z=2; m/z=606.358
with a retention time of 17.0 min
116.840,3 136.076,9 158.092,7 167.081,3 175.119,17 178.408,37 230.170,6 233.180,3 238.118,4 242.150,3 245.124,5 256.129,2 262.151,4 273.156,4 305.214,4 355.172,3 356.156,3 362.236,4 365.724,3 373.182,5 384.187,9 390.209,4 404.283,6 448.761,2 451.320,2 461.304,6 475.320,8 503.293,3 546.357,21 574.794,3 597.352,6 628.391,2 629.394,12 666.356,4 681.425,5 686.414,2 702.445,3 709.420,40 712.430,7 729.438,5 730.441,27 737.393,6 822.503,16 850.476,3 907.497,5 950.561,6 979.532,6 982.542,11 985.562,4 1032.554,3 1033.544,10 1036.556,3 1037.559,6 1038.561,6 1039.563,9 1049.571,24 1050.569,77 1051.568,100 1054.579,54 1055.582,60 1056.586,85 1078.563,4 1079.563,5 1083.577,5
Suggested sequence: [TMTpro]-GLAYIQSR
Probability: 99%
Modified residues: a TMTpro tag on the N-terminus | Monoisotopic mass: 1210.6995 Da | Explained intensity: 21% | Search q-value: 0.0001 | Taxon: Homo sapiens | Order taken from the database: none
Ion assignments: 175.12 is y1; 262.15 is y2; 390.21 is y3; 503.29 is y4; 666.36 is y5; 737.39 is y6; 850.48 is y7; 362.24 is b1; 475.32 is b2; 546.36 is b3; 709.42 is b4; 822.50 is b5; 950.56 is b6; 158.09 is y1-NH3; 245.12 is y2-NH3; 373.18 is y3-NH3; 681.43 is a4; 597.35 is precursor-H2O++; 136.08 is Y immonium; 305.21 is whole tag

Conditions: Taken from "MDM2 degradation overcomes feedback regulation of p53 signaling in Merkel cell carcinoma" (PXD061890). Biological source: Homo sapiens. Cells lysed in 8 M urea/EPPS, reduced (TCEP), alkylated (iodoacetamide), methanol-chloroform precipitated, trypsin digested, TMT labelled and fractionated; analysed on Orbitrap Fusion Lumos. Cleavage enzyme: trypsin. The instrument was Orbitrap Fusion Lumos, and the fragmentation method was HCD.